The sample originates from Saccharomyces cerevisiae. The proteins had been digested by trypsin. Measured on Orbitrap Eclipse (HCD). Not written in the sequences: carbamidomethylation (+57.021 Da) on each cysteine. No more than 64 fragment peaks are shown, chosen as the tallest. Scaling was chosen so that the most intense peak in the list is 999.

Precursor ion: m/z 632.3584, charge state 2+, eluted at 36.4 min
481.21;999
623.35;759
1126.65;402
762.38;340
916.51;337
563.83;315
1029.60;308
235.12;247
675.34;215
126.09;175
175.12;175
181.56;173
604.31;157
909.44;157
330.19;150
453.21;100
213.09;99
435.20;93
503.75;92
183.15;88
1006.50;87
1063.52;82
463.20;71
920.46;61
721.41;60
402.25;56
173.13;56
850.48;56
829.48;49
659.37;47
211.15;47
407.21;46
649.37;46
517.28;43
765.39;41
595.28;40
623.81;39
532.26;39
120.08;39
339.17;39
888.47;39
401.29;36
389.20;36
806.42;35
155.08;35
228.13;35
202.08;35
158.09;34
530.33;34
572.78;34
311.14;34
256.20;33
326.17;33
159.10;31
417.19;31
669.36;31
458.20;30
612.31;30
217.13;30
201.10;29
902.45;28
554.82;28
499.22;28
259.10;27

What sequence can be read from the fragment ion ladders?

For precursor m/z 632.3584 and charge 2+: neutral mass 1262.702 Da.

Starting from water plus a proton (19.018), the y series reads from the C-terminus:
y1 175.12: +156.10 = R
y3 401.29: +226.17 = possibly L/I + L/I
y4 530.33: +129.04 = E
y5 659.37: +129.04 = E
y(n) 829.48: +170.11 = a gap that could be A + V, or G + L/I
y(n) 916.51: +87.03 = S
y(n) 1029.60: +113.09 = L/I
y(n) 1126.65: +97.05 = P
Whole peptide (MH+) minus the last y ion: 137.06 = H

Partial sequence: HPLS<170.11>EE<226.17>R. L is written for L/I.

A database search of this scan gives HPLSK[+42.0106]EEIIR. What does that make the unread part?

K[+42.0106] accounts for the 170.11 gap (calc. 170.106).
II accounts for the 226.17 gap (calc. 226.168).
Total: 1262.698 Da calculated, 1262.702 Da from the precursor.

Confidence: firm
Fragment ions:
126.09 → Imm-K(ac)-NH3
158.09 → y1-NH3
175.12 → y1
183.15 → int(PL-CO)
211.15 → int(PL)
235.12 → b2
330.19 → y5²⁺
401.29 → y3
530.33 → y4
554.82 → y9-H2O²⁺
563.83 → y9²⁺
623.35 → prec-H2O²⁺
659.37 → y5
829.48 → y6
916.51 → y7
1029.60 → y8
1126.65 → y9
Likely co-fragmented peptide: SNGPFSASDLNR [z=2] - b2 202.08, b3 259.10, y3 402.25, y4 517.28, y5 604.31, y6 675.34, y7 762.38, y8 909.44, y9 1006.50, y10 1063.52